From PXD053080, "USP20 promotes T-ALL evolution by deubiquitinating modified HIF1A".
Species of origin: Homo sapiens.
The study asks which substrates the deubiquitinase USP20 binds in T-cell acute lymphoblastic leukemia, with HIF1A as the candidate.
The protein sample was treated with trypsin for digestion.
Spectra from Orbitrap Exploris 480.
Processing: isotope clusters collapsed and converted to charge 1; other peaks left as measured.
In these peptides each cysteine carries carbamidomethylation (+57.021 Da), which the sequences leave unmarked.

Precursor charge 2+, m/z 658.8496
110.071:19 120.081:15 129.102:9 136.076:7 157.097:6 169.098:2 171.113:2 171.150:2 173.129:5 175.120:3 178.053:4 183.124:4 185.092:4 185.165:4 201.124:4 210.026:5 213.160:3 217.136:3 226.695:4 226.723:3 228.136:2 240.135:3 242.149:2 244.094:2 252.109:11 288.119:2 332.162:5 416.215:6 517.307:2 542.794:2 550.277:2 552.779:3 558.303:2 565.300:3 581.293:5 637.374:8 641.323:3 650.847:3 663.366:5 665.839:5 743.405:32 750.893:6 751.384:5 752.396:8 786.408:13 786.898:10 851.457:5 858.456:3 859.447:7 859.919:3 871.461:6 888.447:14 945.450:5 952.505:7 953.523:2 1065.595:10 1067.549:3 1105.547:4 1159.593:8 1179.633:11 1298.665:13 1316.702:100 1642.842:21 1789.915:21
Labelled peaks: 1316.702 is parent | 110.071 is Imm-H | 120.081 is Imm-F | 1179.633 is y10 | 252.109 is b2 | 1065.595 is y9 | 752.396 is y6 | 637.374 is y5 | 952.505 is y8 | 851.457 is y7 | 332.162 is b6-NH3²⁺ | 175.120 is y1 | 565.300 is b5
Assignment: HNLTVN(deam)LTTFR
Probability correct: 98%
PTMs: deamidation on N6; Calculated mass: 1315.6884 Da; Intensity explained: 40%; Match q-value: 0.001; Protein: Ubiquitin carboxyl-terminal hydrolase 20 (USP20, Q9Y2K6); Residues: 70-80; Organism: Homo sapiens; Measured neutral mass: 1315.685 Da